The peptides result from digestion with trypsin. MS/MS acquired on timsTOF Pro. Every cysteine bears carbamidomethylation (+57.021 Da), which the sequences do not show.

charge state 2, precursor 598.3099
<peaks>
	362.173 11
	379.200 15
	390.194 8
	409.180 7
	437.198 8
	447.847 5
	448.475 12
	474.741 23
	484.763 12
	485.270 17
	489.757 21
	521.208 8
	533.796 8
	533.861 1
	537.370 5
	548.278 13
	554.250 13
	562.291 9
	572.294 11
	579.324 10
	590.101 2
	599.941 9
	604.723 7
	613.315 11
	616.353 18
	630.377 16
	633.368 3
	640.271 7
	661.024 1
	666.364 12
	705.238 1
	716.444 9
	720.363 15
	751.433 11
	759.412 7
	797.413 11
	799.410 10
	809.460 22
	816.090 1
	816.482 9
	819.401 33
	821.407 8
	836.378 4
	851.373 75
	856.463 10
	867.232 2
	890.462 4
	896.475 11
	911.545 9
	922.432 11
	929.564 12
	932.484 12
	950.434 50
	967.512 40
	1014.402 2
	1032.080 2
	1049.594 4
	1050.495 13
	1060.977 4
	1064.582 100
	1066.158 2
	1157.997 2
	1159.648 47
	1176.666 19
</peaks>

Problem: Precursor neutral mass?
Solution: The value is 1194.605 Da, the product of (m/z − 1.00728) and 2.

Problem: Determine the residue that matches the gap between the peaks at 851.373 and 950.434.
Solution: The difference is 99.061, which corresponds to valine (V), residue mass 99.068.

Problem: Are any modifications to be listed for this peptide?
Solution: No modification to report.

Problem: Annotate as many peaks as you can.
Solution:
630.38	y6
759.41	y7
896.48	y8
967.51	y9
1064.58	y10
437.20	b4
851.37	b8
950.43	b9
922.43	a9
548.28	int(PAHEI)

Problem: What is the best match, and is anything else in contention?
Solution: {"MPAHEIGDVVK": "99%"}

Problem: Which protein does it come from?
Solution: DUF833-domain-containing protein (PDIGIT_LOCUS13624, A0A9W4UPB5), residues 252 to 262.

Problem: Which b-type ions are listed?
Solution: b4, b8 and b9.